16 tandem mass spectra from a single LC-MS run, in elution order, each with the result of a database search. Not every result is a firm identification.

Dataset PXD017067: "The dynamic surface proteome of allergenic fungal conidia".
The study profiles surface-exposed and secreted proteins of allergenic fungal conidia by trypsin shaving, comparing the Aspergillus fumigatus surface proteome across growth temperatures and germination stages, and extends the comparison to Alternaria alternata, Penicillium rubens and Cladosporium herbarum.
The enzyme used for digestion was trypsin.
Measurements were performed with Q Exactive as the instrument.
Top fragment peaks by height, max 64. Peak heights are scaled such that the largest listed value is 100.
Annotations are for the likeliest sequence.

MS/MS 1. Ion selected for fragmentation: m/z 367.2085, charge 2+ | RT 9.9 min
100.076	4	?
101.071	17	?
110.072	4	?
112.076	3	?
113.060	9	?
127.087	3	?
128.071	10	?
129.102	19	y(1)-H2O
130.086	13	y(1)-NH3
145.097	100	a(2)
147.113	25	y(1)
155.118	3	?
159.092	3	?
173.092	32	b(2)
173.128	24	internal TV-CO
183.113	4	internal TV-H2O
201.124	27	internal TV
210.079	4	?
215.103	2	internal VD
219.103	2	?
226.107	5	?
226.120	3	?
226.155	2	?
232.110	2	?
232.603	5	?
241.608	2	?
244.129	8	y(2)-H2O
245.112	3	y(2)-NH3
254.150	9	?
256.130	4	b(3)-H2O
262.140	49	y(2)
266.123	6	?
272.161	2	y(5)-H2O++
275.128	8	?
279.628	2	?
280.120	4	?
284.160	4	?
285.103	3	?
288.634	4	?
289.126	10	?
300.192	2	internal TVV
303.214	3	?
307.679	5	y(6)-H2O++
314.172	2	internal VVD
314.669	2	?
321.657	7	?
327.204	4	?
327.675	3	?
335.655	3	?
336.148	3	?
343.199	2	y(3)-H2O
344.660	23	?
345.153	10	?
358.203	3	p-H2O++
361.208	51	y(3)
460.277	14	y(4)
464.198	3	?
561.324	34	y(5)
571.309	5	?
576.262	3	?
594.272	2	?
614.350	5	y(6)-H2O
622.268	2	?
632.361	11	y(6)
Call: TATVVDK
Probability: 98%
Molecular formula: C31H56N8O12; Precursor mass error: +0.9 ppm; Backbone bonds with an ion: 6 of 6; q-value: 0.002

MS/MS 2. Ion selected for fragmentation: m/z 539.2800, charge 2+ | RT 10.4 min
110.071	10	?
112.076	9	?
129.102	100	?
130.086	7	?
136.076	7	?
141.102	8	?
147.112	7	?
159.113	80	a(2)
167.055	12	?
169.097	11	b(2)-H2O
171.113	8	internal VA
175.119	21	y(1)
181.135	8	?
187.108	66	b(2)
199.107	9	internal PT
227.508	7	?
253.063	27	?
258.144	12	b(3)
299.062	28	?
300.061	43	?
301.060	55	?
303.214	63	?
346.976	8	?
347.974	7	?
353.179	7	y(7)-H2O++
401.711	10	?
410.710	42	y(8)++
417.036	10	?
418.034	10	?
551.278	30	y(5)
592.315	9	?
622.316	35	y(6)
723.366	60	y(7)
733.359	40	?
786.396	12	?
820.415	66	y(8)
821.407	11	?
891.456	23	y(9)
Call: SVAPTATTSSR
Probability: 98%
Molecular formula: C43H76N14O18; Precursor mass error: -0.7 ppm; Backbone bonds with an ion: 6 of 10; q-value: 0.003

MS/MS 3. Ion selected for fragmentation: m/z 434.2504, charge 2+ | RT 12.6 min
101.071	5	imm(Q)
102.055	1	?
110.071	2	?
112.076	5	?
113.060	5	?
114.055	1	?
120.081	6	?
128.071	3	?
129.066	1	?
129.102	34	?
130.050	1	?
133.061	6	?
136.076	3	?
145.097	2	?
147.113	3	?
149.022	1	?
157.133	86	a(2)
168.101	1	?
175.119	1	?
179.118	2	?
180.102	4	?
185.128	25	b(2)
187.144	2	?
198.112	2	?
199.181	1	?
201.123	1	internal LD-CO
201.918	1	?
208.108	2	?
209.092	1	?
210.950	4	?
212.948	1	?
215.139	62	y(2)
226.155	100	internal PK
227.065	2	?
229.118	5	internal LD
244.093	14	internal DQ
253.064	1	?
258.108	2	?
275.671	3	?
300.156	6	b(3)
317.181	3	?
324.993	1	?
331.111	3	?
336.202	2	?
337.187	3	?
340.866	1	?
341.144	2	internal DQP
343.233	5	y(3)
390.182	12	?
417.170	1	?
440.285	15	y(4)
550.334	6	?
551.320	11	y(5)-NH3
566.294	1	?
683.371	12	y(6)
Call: ALDQPKPV
Probability: 75%

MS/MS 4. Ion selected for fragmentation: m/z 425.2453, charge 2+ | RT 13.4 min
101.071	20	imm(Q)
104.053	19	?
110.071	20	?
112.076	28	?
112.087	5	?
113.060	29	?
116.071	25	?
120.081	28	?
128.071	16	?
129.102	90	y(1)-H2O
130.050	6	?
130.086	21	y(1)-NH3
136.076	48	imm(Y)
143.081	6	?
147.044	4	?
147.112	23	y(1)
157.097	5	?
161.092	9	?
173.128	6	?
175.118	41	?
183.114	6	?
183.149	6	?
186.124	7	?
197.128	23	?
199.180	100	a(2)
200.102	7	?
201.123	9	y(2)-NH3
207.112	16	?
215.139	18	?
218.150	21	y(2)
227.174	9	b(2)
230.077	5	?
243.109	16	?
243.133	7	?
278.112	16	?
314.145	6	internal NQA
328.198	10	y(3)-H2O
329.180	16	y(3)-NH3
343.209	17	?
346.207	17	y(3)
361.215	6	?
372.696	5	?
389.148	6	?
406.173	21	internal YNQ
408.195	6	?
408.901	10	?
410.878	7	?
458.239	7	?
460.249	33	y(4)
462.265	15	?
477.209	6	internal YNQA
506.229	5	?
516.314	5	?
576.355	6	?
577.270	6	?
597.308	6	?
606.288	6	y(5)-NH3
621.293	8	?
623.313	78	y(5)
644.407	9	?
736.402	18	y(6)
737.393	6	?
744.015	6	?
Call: LLYNQAK
Probability: 95%
Molecular formula: C39H64N10O11; Precursor mass error: +0.5 ppm; Backbone bonds with an ion: 6 of 6; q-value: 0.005

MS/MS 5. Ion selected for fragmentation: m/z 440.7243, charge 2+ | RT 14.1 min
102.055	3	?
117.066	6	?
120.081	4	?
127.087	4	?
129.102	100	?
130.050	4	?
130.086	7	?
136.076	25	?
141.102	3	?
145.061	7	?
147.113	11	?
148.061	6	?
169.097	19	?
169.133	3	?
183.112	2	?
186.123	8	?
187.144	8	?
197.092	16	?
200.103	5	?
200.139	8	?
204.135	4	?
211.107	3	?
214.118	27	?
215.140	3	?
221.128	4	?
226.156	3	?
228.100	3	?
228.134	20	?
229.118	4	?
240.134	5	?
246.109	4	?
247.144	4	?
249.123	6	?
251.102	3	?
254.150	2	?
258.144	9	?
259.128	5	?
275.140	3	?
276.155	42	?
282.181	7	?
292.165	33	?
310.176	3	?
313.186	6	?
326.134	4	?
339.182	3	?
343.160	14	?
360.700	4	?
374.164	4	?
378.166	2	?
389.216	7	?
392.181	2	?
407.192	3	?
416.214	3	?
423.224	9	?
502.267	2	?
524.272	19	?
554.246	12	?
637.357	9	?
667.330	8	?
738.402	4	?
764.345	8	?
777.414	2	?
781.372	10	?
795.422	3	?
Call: no peptide assigned

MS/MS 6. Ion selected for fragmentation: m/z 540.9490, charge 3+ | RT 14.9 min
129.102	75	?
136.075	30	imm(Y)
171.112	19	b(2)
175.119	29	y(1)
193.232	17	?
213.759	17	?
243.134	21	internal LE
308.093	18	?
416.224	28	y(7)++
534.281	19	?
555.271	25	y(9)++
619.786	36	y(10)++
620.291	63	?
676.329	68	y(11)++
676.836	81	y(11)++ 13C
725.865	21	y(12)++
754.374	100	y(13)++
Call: IGVLEYDEEKGGRR
Probability: 99%
Molecular formula: C69H113N21O24; Precursor mass error: -1.0 ppm; Backbone bonds with an ion: 7 of 13; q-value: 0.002

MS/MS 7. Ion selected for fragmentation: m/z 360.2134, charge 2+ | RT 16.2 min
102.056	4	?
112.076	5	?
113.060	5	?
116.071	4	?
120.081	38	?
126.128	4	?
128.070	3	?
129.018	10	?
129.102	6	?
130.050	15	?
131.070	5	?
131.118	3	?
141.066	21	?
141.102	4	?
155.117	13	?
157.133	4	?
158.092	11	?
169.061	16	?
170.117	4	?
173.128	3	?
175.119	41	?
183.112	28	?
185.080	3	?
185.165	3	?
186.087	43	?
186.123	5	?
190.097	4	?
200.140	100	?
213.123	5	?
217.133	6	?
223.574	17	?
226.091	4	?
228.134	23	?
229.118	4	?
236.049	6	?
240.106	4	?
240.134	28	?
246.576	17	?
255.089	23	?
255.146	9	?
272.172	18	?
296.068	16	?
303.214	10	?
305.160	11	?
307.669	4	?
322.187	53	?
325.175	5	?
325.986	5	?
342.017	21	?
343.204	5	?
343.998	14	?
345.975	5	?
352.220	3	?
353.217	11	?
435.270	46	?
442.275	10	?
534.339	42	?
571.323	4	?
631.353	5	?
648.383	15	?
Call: unassigned

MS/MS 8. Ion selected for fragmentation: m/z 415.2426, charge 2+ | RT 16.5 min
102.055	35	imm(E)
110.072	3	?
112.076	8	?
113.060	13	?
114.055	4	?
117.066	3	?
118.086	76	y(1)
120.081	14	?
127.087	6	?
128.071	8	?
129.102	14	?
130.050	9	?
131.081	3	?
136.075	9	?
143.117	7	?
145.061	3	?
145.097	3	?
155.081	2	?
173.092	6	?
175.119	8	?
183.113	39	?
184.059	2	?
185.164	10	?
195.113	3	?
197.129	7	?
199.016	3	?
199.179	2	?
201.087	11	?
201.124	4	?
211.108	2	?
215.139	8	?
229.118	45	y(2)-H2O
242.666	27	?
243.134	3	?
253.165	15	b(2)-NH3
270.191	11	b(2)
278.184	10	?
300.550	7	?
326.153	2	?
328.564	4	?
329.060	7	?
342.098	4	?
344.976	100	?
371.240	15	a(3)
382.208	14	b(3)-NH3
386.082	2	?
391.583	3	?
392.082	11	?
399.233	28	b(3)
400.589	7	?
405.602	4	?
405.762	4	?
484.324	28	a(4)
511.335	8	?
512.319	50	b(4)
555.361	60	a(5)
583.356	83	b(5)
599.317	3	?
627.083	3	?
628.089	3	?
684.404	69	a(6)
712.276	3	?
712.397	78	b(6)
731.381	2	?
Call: LREIAEV
Probability: 55%

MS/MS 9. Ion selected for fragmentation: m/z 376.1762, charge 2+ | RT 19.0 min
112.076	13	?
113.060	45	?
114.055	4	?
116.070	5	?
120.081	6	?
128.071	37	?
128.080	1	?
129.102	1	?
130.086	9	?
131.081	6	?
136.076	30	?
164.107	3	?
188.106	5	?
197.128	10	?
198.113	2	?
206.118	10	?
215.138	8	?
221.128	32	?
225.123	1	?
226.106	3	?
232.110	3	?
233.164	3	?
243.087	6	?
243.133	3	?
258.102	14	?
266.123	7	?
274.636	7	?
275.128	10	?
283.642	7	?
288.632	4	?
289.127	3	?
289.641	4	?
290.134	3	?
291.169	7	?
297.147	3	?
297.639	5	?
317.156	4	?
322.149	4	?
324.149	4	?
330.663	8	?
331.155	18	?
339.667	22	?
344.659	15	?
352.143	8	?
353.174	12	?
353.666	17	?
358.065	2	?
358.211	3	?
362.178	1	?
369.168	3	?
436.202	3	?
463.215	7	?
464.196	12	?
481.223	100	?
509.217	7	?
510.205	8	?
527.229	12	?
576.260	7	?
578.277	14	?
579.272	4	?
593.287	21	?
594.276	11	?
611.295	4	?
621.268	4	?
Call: no peptide assigned

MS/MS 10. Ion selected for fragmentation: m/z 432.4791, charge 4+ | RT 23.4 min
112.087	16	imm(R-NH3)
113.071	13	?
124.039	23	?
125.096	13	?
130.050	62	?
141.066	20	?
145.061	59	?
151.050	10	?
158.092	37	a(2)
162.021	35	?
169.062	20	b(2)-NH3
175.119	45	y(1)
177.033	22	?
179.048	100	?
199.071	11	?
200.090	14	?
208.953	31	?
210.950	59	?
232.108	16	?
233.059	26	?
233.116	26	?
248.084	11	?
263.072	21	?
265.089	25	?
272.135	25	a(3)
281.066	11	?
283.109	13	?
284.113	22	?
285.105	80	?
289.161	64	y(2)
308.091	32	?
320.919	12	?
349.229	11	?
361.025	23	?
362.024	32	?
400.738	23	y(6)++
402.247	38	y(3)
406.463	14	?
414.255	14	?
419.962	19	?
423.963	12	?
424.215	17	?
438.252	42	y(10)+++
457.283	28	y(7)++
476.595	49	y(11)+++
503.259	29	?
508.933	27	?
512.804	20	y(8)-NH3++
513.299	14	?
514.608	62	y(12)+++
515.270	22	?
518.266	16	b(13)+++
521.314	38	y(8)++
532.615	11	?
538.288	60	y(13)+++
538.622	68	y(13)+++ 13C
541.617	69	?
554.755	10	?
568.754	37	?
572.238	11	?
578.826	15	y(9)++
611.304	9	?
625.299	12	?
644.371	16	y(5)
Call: NANDRDQIREILNR
Probability: 99%
Molecular formula: C69H119N27O25; Precursor mass error: +0.1 ppm; Backbone bonds with an ion: 12 of 13; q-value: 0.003

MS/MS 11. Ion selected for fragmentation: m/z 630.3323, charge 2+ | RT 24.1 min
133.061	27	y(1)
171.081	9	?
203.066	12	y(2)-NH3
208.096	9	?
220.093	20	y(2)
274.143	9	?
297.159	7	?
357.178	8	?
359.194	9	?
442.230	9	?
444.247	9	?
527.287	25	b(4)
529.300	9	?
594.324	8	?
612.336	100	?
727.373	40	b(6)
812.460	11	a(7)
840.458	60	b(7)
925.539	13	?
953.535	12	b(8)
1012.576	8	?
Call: QRLEEAIISSN
Probability: 95%
Molecular formula: C52H90N16O20; Precursor mass error: -1.3 ppm; Backbone bonds with an ion: 6 of 10; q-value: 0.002

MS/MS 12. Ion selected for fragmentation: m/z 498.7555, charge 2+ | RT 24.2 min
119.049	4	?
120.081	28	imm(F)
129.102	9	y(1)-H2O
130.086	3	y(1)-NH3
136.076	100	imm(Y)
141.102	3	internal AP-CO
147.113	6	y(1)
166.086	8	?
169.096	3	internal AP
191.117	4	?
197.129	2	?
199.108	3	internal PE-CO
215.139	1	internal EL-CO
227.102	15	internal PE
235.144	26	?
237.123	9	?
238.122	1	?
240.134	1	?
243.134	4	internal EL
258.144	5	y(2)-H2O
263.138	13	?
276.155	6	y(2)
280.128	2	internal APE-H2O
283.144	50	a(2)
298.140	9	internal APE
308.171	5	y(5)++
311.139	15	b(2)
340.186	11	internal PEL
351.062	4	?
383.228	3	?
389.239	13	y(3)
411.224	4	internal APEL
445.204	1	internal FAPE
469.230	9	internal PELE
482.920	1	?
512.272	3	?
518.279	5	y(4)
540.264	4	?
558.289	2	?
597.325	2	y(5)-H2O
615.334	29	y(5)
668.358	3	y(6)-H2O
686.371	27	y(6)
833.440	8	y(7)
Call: YFAPELEK
Probability: 99%
Molecular formula: C48H69N9O14; Precursor mass error: +0.0 ppm; Backbone bonds with an ion: 7 of 7; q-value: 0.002

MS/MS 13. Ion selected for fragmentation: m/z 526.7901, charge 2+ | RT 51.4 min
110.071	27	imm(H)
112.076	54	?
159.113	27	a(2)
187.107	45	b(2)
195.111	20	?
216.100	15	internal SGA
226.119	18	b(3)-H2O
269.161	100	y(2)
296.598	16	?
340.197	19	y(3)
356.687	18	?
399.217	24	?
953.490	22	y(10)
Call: VSGADAVLAHL
Probability: 90%
Molecular formula: C46H77N13O15; Precursor mass error: -0.5 ppm; Backbone bonds with an ion: 4 of 10; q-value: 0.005

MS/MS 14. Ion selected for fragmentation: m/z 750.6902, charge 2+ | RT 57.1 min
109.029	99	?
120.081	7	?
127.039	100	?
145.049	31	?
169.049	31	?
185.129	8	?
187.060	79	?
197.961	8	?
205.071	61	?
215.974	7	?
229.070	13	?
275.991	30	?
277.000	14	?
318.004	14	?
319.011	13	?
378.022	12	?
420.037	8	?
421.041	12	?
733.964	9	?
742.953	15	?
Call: no peptide assigned

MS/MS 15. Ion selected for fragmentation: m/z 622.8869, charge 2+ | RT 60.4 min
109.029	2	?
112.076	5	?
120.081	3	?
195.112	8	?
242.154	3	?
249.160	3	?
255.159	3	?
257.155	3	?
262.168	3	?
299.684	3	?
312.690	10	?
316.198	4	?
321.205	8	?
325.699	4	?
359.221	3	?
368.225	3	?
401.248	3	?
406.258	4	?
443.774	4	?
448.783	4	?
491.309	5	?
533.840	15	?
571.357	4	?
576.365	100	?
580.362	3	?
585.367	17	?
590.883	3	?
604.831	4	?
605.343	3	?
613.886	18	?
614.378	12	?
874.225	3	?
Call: unknown

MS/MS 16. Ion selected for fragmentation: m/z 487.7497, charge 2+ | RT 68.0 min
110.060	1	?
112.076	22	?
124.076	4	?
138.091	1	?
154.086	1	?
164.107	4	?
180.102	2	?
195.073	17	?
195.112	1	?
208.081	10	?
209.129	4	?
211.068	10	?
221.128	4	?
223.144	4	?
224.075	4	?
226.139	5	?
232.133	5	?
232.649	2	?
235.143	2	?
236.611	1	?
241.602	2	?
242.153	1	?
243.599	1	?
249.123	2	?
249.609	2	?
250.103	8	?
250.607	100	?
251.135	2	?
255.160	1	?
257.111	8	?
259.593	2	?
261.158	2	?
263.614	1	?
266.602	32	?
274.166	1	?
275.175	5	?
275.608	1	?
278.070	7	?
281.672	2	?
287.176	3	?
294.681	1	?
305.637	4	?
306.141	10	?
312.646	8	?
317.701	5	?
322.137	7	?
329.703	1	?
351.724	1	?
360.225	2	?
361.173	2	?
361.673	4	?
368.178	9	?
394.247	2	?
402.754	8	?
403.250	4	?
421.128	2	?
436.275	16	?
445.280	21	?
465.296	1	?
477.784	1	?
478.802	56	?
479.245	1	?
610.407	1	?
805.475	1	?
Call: unknown